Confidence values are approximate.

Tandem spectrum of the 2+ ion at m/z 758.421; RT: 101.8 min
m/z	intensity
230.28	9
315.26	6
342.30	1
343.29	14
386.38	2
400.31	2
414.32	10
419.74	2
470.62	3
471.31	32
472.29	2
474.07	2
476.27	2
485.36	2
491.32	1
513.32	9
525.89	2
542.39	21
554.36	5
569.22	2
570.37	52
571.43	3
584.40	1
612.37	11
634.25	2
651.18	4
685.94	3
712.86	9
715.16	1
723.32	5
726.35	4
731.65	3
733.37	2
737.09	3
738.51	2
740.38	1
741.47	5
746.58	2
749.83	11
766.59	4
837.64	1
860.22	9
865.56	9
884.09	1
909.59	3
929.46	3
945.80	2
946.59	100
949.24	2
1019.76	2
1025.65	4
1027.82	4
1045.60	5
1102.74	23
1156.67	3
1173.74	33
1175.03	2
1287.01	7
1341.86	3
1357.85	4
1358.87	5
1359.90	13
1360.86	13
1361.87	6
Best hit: (tmt)-LAGVPVVC(cam)MQGR - 0.99
Elemental formula: C62[13C]4H115N18[15N]O17S2; Backbone bonds with an ion: 9 of 11; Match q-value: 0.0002; Residues the ladder does not order: P5-V6, Q10-G11
Explained peaks: 315.26 = a1, 343.29 = b1, 386.38 = a2, 414.32 = b2, 471.31 = b3, 472.29 = b3 13C, 491.32 = y4, 542.39 = a4, 570.37 = b4, 571.43 = b4 13C, 651.18 = y5, 738.51 = a6, 766.59 = b6, 865.56 = b7, 929.46 = y8-NH3, 946.59 = y8, 1025.65 = b8, 1045.60 = y9, 1102.74 = y10, 1156.67 = b9, 1173.74 = y11, 1341.86 = b11

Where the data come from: The sample was obtained from Paratrimastix pyriformis. Protease used: trypsin. The instrument was Orbitrap Fusion, and the fragmentation method was CID. Fragment masses are of low resolution, good to about 0.5 m/z.